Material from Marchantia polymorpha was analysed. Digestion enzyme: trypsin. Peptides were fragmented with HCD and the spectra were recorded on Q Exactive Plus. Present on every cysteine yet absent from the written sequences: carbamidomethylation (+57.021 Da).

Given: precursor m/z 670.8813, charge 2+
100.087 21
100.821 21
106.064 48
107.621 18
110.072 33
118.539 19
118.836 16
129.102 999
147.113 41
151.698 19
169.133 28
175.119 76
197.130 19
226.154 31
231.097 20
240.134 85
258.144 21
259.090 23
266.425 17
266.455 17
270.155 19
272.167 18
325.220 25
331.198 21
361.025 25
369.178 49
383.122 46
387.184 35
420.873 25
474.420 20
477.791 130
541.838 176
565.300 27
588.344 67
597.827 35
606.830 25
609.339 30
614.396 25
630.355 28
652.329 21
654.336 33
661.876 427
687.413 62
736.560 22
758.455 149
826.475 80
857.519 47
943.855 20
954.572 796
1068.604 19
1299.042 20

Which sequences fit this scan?
EEKPVAVTRPSK
Posterior probability: 0.99
Also possible: none close

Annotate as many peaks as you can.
[(147.113, "y1"), (331.198, "y3"), (588.344, "y5"), (687.413, "y6"), (758.455, "y7"), (857.519, "y8"), (954.572, "y9"), (477.791, "y9^2"), (541.838, "y10^2"), (259.090, "b2"), (387.184, "b3"), (654.336, "b6"), (597.827, "b11^2"), (129.102, "y1-H2O"), (369.178, "b3-H2O"), (565.300, "b5-H2O"), (231.097, "a2"), (661.876, "prec-H2O^2"), (169.133, "internal PV-CO"), (197.130, "internal PV"), (226.154, "internal KP"), (240.134, "internal EK-H2O"), (258.144, "internal EK"), (325.220, "internal KPV")]

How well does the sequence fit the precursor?
Computed m/z 670.8803, giving +1.6 ppm error.

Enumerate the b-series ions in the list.
b2, b3, b6 and b11.

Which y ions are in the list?
y1, y3, y5, y6, y7, y8, y9 and y10.